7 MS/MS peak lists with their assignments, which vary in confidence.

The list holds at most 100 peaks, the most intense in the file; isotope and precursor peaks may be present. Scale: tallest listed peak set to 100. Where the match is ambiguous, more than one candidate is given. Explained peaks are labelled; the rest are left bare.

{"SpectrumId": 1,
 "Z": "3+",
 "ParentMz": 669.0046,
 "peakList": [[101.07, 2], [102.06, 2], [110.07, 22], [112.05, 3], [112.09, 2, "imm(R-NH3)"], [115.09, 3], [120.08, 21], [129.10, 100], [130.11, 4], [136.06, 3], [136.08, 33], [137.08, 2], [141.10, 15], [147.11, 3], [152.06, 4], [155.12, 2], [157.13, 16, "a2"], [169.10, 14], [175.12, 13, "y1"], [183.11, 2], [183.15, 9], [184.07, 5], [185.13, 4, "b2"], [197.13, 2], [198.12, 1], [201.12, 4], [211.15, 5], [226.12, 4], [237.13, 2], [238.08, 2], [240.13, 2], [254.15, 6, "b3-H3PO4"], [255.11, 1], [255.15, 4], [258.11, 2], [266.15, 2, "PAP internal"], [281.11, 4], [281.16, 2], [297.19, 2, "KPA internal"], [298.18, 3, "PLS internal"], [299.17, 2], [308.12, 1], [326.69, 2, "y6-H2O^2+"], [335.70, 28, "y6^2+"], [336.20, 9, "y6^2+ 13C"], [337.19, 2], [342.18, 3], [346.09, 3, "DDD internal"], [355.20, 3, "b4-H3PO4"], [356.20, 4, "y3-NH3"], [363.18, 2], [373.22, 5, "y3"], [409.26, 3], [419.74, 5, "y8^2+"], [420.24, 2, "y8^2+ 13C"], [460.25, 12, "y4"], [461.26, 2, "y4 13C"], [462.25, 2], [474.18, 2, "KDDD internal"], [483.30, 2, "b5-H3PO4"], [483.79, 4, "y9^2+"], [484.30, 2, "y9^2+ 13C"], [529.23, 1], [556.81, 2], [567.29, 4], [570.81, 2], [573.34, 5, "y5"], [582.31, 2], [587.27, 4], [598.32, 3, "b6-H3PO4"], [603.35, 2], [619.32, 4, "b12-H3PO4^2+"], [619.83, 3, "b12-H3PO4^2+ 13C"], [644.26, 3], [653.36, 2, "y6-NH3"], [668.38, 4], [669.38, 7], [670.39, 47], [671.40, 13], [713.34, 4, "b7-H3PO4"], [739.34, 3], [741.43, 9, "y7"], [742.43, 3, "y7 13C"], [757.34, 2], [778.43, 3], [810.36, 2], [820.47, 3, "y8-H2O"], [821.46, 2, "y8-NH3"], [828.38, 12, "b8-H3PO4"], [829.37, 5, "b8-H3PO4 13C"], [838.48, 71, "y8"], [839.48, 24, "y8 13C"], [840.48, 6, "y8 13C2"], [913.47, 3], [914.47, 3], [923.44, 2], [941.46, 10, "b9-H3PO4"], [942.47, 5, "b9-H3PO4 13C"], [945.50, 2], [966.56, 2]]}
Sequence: AIS[Phospho]TKDDDIKPAPLSPTR - 80% / AIST[Phospho]KDDDIKPAPLSPTR - 15%
Precursor neutral mass: 2003.992 Da

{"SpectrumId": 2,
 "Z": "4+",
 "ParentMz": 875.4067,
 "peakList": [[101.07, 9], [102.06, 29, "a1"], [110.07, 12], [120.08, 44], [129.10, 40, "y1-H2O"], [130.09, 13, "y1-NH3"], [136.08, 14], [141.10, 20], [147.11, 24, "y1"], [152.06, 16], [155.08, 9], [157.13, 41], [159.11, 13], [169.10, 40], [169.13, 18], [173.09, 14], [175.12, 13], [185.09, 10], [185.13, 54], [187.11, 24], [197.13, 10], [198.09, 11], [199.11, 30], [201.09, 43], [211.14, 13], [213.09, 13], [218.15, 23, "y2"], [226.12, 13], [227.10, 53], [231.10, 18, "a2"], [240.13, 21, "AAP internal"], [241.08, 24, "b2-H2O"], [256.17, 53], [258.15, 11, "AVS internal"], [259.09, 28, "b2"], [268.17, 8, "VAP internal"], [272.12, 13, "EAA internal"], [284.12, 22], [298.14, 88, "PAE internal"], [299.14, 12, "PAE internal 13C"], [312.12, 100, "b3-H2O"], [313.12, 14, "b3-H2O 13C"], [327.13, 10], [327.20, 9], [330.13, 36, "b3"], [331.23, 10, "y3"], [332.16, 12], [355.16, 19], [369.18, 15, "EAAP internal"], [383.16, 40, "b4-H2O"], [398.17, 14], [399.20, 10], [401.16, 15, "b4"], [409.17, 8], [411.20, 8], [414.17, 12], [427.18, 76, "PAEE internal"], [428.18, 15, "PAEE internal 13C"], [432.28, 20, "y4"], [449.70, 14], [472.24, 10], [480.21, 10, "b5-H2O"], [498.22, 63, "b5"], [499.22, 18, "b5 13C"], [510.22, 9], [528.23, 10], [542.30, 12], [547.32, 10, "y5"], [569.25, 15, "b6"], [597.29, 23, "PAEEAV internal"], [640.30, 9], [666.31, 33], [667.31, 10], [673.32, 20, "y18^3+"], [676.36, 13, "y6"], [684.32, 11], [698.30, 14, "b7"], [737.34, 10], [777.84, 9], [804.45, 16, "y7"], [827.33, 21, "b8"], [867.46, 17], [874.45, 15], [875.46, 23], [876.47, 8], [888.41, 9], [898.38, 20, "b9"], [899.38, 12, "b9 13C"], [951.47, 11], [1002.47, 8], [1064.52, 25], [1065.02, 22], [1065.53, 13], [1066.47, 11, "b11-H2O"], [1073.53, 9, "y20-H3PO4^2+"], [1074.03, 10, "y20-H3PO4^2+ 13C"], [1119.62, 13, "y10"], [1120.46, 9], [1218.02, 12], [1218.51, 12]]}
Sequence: EEAAPAEEAVSVAPEAET[Phospho]TSEAETTLKEDTLAK selected as M+1 - 35% / EEAAPAEEAVSVAPEAETTS[Phospho]EAETTLKEDTLAK selected as M+1 - 20% / EEAAPAEEAVS[Phospho]VAPEAETTSEAETTLKEDTLAK selected as M+1 - 20% / EEAAPAEEAVSVAPEAETT[Phospho]SEAETTLKEDTLAK selected as M+1 - 20%
Precursor neutral mass: 3497.598 Da (M+1 peak)

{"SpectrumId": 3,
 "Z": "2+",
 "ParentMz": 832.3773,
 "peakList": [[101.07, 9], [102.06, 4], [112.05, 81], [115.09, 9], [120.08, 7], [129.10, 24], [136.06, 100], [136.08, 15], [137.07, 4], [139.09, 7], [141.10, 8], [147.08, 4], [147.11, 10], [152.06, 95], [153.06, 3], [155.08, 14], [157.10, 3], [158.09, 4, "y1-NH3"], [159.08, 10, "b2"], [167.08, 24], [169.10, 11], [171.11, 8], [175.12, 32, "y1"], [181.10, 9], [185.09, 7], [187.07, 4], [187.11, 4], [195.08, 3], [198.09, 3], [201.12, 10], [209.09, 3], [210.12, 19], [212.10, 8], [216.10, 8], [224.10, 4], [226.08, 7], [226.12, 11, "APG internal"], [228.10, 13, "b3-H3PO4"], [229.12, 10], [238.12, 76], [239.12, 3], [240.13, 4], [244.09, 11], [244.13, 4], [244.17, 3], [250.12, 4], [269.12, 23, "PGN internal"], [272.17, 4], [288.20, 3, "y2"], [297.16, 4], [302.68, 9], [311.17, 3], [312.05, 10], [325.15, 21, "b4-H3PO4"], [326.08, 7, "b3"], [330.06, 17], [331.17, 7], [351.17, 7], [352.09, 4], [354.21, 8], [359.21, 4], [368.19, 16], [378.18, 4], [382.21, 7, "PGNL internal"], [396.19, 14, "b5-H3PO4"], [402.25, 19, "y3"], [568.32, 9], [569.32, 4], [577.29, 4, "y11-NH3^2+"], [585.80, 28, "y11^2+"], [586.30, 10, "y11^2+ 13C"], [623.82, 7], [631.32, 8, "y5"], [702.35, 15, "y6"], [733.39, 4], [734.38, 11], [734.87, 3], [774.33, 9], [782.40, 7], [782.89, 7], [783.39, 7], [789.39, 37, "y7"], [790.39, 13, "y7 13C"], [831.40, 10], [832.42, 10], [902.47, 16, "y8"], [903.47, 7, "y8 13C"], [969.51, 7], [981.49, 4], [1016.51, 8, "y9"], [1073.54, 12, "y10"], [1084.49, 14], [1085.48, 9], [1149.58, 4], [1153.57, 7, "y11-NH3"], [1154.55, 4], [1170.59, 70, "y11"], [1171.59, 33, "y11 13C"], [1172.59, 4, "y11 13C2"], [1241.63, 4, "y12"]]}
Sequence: SAS[Phospho]PAPGNLSANDNIR - 98%
Calculated mass: 1662.7363 Da | Bond coverage: 13 of 15 | Precursor neutral mass: 1662.740 Da | Specificity: one end was not made by the enzyme | Order taken from the database: S1-A2, N12-D13

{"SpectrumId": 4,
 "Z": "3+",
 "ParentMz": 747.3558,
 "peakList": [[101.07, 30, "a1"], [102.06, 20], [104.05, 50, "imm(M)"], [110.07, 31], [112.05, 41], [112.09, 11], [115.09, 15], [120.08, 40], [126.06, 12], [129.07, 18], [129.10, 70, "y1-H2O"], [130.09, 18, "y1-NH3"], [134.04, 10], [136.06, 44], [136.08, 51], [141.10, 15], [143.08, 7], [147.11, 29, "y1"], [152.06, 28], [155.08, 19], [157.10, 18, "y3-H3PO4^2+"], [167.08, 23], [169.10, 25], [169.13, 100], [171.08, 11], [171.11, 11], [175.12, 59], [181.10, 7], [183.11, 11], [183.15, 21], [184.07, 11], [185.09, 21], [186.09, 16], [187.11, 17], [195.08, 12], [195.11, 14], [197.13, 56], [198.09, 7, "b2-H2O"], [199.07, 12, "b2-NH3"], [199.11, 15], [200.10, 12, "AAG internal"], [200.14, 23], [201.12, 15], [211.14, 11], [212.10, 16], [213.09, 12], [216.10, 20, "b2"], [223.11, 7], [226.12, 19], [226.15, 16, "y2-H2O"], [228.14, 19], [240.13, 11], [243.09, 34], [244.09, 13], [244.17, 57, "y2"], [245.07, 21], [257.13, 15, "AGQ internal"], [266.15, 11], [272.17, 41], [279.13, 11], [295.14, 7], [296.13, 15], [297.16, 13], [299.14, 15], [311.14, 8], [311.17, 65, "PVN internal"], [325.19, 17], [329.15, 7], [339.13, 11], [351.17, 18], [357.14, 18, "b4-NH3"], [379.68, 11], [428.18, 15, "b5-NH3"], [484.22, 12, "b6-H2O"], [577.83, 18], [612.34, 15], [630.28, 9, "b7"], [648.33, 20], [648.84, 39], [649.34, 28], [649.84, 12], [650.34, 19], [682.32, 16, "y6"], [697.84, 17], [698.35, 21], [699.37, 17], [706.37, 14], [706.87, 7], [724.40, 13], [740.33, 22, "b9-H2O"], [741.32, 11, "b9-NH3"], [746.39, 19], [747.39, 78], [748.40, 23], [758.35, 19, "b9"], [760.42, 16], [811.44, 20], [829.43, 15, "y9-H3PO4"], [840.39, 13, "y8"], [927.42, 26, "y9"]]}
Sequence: QSSAAGQAGMPVNLSGTGLTS[Phospho]PK selected as M+1 - 75% / QSSAAGQAGMPVNLSGTGLT[Phospho]SPK selected as M+1 - 10%
Precursor neutral mass: 2239.046 Da (M+1 peak)

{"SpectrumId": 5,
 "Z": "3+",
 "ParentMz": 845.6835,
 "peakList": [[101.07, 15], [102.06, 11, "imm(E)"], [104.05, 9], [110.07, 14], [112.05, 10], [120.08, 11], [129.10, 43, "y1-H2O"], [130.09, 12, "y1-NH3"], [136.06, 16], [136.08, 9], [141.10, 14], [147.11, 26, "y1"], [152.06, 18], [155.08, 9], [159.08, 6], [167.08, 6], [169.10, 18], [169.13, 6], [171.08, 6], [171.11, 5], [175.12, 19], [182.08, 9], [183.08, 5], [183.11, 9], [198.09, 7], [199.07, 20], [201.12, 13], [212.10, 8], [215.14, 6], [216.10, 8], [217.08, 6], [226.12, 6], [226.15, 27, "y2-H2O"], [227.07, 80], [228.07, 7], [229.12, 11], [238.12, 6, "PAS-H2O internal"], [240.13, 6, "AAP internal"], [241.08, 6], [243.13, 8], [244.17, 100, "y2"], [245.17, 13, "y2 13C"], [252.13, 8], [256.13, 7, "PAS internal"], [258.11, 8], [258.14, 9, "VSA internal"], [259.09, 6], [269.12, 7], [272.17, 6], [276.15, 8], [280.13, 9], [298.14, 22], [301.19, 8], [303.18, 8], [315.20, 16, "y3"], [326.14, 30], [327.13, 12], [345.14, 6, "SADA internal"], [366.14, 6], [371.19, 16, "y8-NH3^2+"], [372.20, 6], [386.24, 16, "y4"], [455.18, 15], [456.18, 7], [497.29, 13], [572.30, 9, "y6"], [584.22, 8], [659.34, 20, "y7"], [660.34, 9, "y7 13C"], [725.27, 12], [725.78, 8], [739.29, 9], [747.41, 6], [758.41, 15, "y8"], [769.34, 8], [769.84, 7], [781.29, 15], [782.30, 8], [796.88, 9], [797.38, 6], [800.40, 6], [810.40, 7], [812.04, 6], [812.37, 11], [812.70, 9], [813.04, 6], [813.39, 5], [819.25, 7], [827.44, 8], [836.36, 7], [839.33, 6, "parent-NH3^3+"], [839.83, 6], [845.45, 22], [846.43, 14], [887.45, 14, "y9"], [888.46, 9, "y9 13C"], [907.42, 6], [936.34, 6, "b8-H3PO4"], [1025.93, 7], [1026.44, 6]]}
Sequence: S[Phospho]DVEENT[Phospho]VPASEEVEVSADAAPK selected as M+2 - 50% / SDVEENT[Phospho]VPAS[Phospho]EEVEVSADAAPK selected as M+2 - 30% / S[Phospho]DVEENTVPAS[Phospho]EEVEVSADAAPK selected as M+2 - 10%
Precursor neutral mass: 2534.029 Da (M+2 peak)

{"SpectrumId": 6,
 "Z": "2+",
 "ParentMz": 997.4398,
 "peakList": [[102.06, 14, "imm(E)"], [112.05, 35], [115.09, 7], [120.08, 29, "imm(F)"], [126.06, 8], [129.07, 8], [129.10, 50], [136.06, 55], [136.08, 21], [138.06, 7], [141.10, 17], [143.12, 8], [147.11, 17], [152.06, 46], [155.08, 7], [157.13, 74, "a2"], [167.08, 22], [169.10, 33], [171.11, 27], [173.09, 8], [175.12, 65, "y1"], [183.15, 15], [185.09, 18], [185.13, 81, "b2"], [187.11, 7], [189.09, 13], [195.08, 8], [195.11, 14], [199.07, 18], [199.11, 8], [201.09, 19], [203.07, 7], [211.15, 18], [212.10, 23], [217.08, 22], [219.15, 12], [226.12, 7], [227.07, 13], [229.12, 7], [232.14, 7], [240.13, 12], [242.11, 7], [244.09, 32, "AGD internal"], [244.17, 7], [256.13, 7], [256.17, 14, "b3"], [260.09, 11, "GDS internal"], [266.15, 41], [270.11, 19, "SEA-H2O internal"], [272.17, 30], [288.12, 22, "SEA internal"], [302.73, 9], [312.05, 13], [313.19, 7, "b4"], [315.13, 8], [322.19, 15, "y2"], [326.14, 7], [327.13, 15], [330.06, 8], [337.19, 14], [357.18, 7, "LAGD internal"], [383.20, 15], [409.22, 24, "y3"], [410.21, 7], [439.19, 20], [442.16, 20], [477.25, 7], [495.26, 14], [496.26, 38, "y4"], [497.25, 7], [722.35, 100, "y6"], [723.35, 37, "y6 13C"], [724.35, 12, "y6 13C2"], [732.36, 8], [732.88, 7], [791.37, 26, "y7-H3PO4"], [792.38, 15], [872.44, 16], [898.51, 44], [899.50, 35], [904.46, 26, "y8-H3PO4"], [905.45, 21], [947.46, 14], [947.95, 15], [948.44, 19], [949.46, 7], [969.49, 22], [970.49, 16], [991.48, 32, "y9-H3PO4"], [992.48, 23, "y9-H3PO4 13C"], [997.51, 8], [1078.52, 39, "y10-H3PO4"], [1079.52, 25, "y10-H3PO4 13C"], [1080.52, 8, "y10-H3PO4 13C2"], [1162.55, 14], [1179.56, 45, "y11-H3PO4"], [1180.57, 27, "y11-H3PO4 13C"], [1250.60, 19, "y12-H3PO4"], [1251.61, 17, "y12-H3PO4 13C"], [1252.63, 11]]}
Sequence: ALAGDSEATSSLS[Phospho]PESSFR selected as M+2 - 95%
Calculated mass: 1990.8521 Da | Bond coverage: 8 of 18 | Precursor neutral mass: 1992.865 Da (M+2 peak) | Order taken from the database: A1-L2, D5-S13, P14-E15

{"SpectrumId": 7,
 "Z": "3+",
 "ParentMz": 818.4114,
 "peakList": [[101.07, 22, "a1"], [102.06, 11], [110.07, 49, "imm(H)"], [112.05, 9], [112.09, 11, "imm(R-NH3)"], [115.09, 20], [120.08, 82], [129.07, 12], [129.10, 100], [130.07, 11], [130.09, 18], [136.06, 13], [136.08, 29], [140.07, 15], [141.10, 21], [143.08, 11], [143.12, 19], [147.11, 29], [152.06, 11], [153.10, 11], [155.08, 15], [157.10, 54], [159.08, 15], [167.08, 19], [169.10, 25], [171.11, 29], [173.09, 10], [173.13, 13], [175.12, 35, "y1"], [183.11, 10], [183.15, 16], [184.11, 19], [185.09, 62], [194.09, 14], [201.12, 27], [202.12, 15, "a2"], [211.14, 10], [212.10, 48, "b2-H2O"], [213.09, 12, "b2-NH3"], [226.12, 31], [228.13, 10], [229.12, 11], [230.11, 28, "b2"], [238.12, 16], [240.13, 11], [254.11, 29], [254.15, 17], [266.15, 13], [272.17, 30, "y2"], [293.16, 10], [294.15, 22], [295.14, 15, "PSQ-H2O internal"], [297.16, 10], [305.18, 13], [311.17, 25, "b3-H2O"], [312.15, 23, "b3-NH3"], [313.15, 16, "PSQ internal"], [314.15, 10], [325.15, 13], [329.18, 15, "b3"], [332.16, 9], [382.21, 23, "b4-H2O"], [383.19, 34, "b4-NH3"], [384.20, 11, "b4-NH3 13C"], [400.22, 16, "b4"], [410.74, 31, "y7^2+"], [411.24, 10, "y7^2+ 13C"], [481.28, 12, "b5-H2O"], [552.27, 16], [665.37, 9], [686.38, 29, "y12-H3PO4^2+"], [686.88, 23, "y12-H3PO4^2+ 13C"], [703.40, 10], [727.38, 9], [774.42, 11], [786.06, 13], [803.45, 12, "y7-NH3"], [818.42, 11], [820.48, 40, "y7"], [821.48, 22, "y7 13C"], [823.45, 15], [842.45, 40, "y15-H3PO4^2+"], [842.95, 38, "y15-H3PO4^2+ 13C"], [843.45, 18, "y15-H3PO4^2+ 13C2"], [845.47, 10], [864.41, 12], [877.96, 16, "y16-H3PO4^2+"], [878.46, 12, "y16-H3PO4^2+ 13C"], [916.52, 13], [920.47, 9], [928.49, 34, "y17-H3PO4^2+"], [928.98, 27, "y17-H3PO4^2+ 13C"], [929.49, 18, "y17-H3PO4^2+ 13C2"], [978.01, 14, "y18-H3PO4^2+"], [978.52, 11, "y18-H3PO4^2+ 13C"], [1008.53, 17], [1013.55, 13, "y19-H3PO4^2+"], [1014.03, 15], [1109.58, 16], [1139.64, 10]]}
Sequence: QTVAVTAPSQPPHHT[Phospho]PPRPTPR selected as M+1 - 70% / QTVAVTAPS[Phospho]QPPHHTPPRPTPR selected as M+1 - 20%
Precursor neutral mass: 2452.212 Da (M+1 peak)

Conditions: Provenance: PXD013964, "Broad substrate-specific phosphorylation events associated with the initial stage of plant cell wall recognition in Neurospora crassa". Origin (species): Neurospora crassa. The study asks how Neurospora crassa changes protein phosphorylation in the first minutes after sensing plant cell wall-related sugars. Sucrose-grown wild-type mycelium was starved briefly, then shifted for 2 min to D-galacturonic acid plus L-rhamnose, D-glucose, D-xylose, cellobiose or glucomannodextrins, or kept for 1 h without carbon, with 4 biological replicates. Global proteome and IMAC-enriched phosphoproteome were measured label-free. The digesting enzyme was trypsin. Instrument = Q Exactive.